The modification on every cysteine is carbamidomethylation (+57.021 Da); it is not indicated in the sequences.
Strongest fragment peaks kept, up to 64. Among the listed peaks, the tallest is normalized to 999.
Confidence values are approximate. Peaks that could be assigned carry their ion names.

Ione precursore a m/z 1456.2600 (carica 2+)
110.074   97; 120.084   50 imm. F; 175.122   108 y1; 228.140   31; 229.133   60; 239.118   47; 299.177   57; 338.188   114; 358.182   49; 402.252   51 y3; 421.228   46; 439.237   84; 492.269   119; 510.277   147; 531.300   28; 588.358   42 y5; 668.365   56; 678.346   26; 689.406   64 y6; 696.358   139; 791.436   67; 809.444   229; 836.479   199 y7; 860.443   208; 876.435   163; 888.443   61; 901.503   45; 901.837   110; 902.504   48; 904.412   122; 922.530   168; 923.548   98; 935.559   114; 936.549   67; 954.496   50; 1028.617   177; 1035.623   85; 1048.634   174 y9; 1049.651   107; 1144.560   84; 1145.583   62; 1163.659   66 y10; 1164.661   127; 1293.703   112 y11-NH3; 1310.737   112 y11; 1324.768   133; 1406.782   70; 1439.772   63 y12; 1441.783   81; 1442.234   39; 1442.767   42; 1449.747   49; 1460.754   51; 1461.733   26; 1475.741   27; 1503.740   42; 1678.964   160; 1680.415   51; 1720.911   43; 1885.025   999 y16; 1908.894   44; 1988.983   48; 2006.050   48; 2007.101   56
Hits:
1. [+42.0106]-RNCGKQLKALNFEFDLVFTSVLNR 0.90
PTMs: acetylation on the N-terminus; Molecular formula: C130H207N37O37S; Monoisotopic mass: 2910.5174 Da; Precursor mass error: -4.1 ppm; Intensity explained: 32%; Cleavages seen: 10 of 23; Taxon: Homo sapiens; Stretches of unproven order: R1-K8, A9-F12, L16-V17, S20-V21, L22-N23

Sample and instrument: Organism(s): Homo sapiens. Ion dissociation was performed by HCD.